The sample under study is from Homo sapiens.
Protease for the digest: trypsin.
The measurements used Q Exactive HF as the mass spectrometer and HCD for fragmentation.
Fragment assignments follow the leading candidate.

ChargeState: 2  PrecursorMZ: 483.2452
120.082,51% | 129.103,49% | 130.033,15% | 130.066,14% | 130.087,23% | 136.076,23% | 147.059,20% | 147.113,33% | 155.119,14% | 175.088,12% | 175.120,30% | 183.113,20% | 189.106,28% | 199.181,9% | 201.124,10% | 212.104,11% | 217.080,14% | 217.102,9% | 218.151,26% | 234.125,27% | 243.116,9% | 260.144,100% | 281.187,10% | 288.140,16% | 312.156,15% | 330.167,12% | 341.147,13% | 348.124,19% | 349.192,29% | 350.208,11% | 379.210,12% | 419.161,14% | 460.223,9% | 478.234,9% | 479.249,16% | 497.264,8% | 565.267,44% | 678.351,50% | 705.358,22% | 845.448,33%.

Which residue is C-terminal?
Lysine, i.e. K.

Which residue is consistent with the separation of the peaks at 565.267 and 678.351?
A residue mass of 113.084, that of leucine or isoleucine (L/I), matches the observed gap of 113.084.

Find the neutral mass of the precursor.
Result 964.476 Da; calc: (m/z − 1.00728) × 2.

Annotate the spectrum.
147.113 -> y1, 218.151 -> y2, 349.192 -> y3, 565.267 -> y5, 678.351 -> y6, 129.103 -> y1-H2O, 130.087 -> y1-NH3, 201.124 -> y2-NH3, 260.144 -> a2, 312.156 -> int. LES-H2O, 330.167 -> int. LES, 348.124 -> int. ESM, 419.161 -> int. ESMA

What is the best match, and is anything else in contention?
TWLESMAK
Posterior probability: 85%
Could also be: TWLSEMAK [15%]

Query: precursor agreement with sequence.
Theoretical m/z 483.2417; mass error +7.3 ppm.

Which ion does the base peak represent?
It is a2 at m/z 260.144: the first 2 residues (TW), charge 1+, minus CO.